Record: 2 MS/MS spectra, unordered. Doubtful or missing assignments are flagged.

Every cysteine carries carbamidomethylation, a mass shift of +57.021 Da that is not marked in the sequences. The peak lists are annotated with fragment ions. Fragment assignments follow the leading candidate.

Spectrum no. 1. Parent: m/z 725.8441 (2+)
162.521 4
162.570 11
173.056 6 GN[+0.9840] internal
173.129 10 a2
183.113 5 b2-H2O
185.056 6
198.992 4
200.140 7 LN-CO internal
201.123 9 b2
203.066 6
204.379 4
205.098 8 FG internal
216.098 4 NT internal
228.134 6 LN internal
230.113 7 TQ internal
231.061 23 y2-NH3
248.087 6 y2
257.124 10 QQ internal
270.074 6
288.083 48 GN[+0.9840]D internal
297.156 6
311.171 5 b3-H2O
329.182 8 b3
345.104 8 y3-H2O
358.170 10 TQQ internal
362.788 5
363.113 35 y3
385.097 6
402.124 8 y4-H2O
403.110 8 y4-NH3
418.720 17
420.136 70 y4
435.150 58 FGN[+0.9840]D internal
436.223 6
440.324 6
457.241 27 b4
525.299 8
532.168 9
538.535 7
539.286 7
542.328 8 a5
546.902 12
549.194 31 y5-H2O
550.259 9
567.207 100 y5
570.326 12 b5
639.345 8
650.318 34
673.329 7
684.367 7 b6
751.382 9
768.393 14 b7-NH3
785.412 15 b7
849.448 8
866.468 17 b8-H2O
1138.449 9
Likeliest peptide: VTQQLNTVFGN[+0.9840]DN
Match probability: 0.80
Next best: VTQQLNTVFGNDN[+0.9840] [0.20]
Positional isomers that this scan does not fully resolve.
Observed mass: 1449.674 Da

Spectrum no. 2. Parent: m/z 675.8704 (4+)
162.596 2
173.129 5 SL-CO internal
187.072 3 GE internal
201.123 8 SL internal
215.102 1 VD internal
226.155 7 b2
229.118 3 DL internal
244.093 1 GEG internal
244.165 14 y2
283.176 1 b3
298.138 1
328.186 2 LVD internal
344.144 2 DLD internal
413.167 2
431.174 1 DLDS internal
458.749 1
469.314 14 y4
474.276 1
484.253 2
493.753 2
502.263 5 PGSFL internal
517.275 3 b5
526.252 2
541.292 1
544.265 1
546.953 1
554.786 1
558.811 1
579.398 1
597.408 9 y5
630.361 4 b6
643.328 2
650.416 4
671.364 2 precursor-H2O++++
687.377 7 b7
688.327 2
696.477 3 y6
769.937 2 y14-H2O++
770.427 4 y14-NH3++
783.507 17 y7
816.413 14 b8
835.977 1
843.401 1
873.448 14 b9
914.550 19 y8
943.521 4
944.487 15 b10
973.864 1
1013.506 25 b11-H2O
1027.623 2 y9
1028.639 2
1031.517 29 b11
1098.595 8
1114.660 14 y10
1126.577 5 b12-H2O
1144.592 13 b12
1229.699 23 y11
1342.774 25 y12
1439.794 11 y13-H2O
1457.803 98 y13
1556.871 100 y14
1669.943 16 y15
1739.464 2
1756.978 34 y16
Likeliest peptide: KPGSFLGEGASLVDLDSLMSVKPKPK
Match probability: 0.75
Observed mass: 2699.452 Da

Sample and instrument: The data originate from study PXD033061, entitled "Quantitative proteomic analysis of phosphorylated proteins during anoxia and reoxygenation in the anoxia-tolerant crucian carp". Species of origin: Carassius carassius. Protease: trypsin. Mass spectrometer used: Q Exactive.